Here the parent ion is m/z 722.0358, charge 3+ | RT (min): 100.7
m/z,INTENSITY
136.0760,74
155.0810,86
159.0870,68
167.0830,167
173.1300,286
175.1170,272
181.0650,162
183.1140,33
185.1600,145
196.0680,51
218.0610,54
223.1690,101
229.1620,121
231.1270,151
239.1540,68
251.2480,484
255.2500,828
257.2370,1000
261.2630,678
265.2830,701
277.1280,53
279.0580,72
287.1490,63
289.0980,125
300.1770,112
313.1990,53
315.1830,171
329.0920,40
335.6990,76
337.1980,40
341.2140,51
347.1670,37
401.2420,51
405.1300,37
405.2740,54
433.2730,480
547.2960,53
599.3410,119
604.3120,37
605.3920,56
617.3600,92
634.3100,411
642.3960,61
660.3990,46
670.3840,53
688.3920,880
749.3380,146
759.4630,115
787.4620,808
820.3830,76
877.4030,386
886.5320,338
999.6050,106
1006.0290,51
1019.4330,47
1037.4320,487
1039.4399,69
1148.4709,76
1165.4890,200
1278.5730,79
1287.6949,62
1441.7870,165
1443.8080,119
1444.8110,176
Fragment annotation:
  175.12 y1
  218.06 internal C(cam)G
  289.10 internal QC(cam)
  347.17 y3
  405.27 a1
  433.27 b1
  599.34 b3-H2O
  617.36 b3
  634.31 y6
  660.40 a4
  670.38 b4-H2O
  688.39 b4
  749.34 y7
  759.46 a5
  787.46 b5
  820.38 y8
  877.40 y9
  886.53 b6
  999.61 b7
  1019.43 y10-H2O
  1037.43 y10
  1148.47 y11-NH3
  1165.49 y11
  1278.57 y12
  1287.69 b9
Match: (tmtpro)-QPSAVVLQC(cam)GADSLSGDR 0.99
Formula: C83[13C]7H151N25[15N]2O32S | Calculated monoisotopic mass: 2163.0915 Da | Matched intensity: 45% | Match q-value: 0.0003

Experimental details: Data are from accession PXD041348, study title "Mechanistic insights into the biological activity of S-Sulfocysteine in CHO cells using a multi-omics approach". Material from Cricetulus griseus was analysed. The sample: run type: fraction series; strain: CHO-K1 GS; material: cells; extract: tryptic peptides, high pH reversed-phase fraction; fraction: fraction 2. The protease here was trypsin. The data come from timsTOF Pro.